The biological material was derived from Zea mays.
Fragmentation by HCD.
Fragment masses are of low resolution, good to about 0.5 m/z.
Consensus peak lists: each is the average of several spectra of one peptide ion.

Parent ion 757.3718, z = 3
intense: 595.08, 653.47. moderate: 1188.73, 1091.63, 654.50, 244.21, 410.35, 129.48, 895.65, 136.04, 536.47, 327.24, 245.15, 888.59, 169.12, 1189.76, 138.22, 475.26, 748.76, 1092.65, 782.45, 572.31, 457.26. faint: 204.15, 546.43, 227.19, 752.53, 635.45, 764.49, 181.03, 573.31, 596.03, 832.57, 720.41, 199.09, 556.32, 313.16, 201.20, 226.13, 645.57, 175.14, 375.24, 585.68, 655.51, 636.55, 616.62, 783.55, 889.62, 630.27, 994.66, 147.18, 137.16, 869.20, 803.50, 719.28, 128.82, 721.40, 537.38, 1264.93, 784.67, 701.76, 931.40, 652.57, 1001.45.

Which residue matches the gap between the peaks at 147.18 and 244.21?
The gap comes to 97.03. The residue that fits is proline (P), residue mass 97.05.

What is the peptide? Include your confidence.
EDFTNMENTPPVIEPPSKPK
Confidence: almost certain, 99%

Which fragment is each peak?
y1 at 147.18, y2 at 244.21, y5 at 556.32, y6 at 653.47, y6²⁺ at 327.24, y7 at 782.45, y8 at 895.65, y9 at 994.66, y10 at 1091.63, y10²⁺ at 546.43, y11 at 1188.73, y11²⁺ at 595.08, y12²⁺ at 645.57, y15²⁺ at 832.57, y6-H2O at 635.45, y7-H2O at 764.49, b4-H2O at 475.26, y2-NH3 or b2-H2O at 227.19, y6 isotope at 654.50, y10 isotope at 1092.65, y11 isotope at 1189.76

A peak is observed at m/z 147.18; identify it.
The peak at m/z 147.18 comes from y1, that is, the last residue (K), charge 1+.

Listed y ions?
y1, y2, y5, y6, y7, y8, y9, y10, y11, y12 and y15.